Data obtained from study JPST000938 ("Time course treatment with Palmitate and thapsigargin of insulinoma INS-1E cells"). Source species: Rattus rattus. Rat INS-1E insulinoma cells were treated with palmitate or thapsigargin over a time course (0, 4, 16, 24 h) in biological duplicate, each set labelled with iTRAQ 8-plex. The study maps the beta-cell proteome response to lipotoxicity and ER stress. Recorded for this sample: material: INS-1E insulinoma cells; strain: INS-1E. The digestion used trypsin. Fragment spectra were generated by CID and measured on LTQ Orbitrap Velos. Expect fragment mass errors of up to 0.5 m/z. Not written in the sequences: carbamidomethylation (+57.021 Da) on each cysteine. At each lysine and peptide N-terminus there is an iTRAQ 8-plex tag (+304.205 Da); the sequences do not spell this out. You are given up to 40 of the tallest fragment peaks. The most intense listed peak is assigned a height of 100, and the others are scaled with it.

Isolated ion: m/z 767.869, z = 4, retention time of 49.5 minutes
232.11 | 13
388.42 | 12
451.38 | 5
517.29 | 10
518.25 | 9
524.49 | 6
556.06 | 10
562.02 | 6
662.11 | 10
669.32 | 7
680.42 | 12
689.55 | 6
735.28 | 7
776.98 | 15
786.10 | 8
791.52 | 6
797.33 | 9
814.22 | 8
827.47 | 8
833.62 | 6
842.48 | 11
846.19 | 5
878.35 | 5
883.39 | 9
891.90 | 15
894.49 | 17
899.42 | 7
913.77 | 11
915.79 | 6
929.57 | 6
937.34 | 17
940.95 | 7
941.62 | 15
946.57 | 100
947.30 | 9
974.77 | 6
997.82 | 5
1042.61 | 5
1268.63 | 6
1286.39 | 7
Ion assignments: y(2) +GR = 232.11 | y(4) +GV = 388.42 | y(5) +E = 517.29 | y(6) +Y = 680.42 | y(7) +M[+15.9949] = 827.47 | y(8) +N = 941.62 | y(9) +T = 1042.61 | y(11) +DE = 1286.39 | b(9)(2+) = 662.11 | b(11)(2+) +M[+15.9949]T = 786.10 | b(12)(2+) +L = 842.48 | b(13)(2+) +V = 891.90 | b(18)(3+) = 797.33 | b(20)(3+) +YE = 894.49 | b(21)(3+) +G = 913.77 | b(22)(3+) +V = 946.57 | y(11)-18 = 1268.63 | b(11)-18(2+) = 776.98 | b(12)-18(2+) = 833.62
Putative peptide: HAHLTDTEIM[+15.9949]TLVDETNM[+15.9949]YEGVGR, confident
Intensity explained: 66%
Bonds covered: 12 of 23
From protein: Prefoldin subunit 1 (Pfdn1, A0A8I6A4I0)
Observed mass: 3067.447 Da
Stretches of unproven order: H1-I9, M10-T11, D14-E15, G23-R24